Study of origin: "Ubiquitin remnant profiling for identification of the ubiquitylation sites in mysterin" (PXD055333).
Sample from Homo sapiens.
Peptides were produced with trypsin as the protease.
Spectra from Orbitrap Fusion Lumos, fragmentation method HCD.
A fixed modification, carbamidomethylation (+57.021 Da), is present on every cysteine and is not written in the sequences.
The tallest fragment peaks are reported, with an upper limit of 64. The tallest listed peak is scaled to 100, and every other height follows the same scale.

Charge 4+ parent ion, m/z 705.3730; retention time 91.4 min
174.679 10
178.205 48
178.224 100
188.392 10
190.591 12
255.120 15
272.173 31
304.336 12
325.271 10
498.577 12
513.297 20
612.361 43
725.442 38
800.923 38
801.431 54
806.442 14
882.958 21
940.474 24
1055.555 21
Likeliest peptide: RWVAVLSQDYPTLAFHASLTNPFGK
Est. probability: 0.60
Competing matches: none
Precursor neutral mass: 2817.463 Da
Fragment matches:
801.43	b14++ iso1
612.36	b5+
800.92	b14++
725.44	b6+
1055.56	b9+
513.30	b4+